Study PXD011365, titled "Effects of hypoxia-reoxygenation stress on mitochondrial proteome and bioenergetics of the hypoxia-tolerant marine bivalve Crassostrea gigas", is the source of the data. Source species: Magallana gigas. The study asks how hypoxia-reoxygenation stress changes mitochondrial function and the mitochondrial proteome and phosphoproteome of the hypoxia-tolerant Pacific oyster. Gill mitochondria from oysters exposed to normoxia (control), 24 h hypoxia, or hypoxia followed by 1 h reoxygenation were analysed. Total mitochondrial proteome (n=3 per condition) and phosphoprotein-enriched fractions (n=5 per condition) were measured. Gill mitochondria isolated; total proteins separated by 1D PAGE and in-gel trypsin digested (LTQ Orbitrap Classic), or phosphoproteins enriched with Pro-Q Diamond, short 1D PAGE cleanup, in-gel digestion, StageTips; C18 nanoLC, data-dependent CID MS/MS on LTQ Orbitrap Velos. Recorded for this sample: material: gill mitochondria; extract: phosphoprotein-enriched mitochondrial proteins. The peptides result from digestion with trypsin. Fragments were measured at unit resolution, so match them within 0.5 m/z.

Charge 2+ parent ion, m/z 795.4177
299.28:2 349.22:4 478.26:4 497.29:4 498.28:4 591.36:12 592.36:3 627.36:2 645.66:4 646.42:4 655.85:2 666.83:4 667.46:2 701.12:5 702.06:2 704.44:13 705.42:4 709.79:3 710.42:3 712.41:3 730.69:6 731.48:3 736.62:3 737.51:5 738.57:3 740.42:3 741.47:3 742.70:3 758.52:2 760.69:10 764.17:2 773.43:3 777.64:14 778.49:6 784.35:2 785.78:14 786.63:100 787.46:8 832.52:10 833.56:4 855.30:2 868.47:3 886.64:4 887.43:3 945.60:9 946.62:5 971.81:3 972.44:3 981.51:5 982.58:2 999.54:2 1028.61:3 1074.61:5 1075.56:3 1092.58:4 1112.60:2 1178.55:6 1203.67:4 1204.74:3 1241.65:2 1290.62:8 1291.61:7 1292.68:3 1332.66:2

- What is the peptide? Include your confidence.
  EKEEELKILESSR
Certainty: probable
Could also be: none in contention

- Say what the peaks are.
  - y3, 349.22
- y4, 478.26
- y5, 591.36
- y5 iso1, 592.36
- b5-H2O, 627.36
- y6, 704.44
- y6 iso1, 705.42
- b6-H2O, 740.42
- b6, 758.52
- prec-H2O++, 786.63
- y7, 832.52
- y7 iso1, 833.56
- b7-H2O, 868.47
- y8, 945.60
- y8 iso1, 946.62
- b8-H2O, 981.51
- b8-NH3, 982.58
- b8, 999.54
- y9, 1074.61
- y9 iso1, 1075.56
- b9, 1112.60
- y10, 1203.67
- y10 iso1, 1204.74
- b10, 1241.65
- y11, 1332.66

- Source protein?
  Uncharacterized protein (A0A8W8HW99), residues 131 to 143; the same sequence is also encoded elsewhere (other genes: 1).

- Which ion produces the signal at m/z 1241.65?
  The peak at m/z 1241.65 is assigned to b10, which represents the first 10 residues (EKEEELKILE), charge 1+.

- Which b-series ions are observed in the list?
  b6, b8, b9 and b10.